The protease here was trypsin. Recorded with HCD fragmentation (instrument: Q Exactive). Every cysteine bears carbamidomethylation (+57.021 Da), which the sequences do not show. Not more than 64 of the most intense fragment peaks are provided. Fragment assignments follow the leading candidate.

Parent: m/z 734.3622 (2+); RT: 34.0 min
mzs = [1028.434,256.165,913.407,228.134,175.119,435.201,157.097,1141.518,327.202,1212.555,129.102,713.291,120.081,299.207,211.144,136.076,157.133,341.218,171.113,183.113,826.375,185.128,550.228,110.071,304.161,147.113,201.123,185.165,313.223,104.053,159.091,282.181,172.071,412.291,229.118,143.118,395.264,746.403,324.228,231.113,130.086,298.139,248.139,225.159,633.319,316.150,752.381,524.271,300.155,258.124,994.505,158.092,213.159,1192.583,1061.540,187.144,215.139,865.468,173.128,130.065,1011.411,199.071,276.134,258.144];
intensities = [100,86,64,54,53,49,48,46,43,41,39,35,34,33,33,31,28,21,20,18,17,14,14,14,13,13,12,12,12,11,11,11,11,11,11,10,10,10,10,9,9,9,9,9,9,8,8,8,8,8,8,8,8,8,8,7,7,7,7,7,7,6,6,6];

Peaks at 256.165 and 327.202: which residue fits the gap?
Delta = 71.037; match: alanine (A) (residue mass 71.037).

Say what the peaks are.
[(104.053, "imm M"), (129.102, "a2"), (136.076, "imm Y"), (143.118, "int. VA-CO"), (157.097, "b2"), (157.133, "int. AI-CO"), (158.092, "y1-NH3"), (171.113, "int. VA"), (173.128, "int. SL-CO"), (175.119, "y1"), (183.113, "int. SL-H2O"), (185.128, "int. AI"), (201.123, "int. SL"), (228.134, "int. GVA"), (229.118, "int. ID"), (256.165, "b3"), (298.139, "int. IDS-H2O"), (299.207, "a4"), (300.155, "int. AID"), (304.161, "y2"), (316.150, "int. IDS"), (327.202, "b4"), (341.218, "int. GVAI"), (435.201, "y3"), (550.228, "y4"), (713.291, "y5"), (826.375, "y6"), (913.407, "y7"), (1011.411, "y8-NH3"), (1028.434, "y8"), (1141.518, "y9"), (1212.555, "y10")]

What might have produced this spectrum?
1. VGVAIDSLYDMER, near certain, 99%

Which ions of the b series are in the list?
b2, b3 and b4.

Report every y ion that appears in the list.
y1, y2, y3, y4, y5, y6, y7, y8, y9 and y10.